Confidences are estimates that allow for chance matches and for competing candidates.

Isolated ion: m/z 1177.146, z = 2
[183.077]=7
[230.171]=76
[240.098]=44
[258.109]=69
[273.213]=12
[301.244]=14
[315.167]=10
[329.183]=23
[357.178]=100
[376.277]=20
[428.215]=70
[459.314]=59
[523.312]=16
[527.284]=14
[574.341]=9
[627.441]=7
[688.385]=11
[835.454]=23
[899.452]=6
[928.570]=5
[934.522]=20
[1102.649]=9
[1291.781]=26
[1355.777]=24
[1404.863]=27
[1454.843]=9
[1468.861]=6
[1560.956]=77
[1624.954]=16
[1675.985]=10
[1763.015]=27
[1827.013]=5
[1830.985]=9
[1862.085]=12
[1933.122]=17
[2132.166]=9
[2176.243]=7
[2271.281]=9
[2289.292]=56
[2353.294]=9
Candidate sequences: {"[Acetyl]-ASGVAVSDGVIK[TMT6plex]VFNDM[Oxidation]K[TMT6plex]": "very high"}
PTMs: acetylation on the N-terminus, a TMT 6/10/11-plex tag on K12, oxidation on M17 and a TMT 6/10/11-plex tag on K18; Elemental formula: C98[13C]8H175N23[15N]2O32S; Calculated monoisotopic mass: 2352.2765 Da; Backbone bonds with an ion: 10 of 17; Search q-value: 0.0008; From protein: Cofilin-1 (CFL1, P23528); Protein's organism: Homo sapiens; Observed mass: 2352.277 Da
Fragment annotation: 357.178: b4 | 1560.956: y10-CH4SO | 230.171: intact tag | 428.215: b5 | 258.109: b3 | 459.314: y2-CH4SO | 240.098: b3-H2O | 1763.015: y12-CH4SO | 1404.863: y8-CH4SO | 1291.781: y7-CH4SO | 1355.777: b12 | 329.183: a4 | 835.454: y5-CH4SO | 376.277: y1 | 934.522: y6-CH4SO | 1933.122: y14-CH4SO | 1624.954: y10 | 523.312: y2 | 527.284: b6 | 1862.085: y13-CH4SO | 688.385: y4-CH4SO | 315.167: internal SGVA | 1675.985: y11-CH4SO | 2353.294: parent | 1454.843: b13 | 1830.985: b16 | 574.341: y3-CH4SO | 2176.243: y17-CH4SO | 183.077: b2-H2O | 627.441: internal GVIK[TMT6plex] | 899.452: y5 | 1468.861: y8 | 1827.013: y12

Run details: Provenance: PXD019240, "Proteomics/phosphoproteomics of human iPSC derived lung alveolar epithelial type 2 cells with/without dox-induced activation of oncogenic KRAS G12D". Source organism: Homo sapiens. Sample details: strain: iPSC line with NKX2-1 GFP and SFTPC tdTomato reporters; material: iPSC-derived alveolar epithelial type 2 cells; genotype: doxycycline-inducible KRAS G12D in AAVS1; extract: whole proteome; tmt mix: doxycycline vs vehicle. Protein digestion was performed with trypsin. Mass spectrometer used: Q Exactive HF-X. Multiply charged fragments may be listed at their singly charged m/z, since the data were charge-deconvoluted.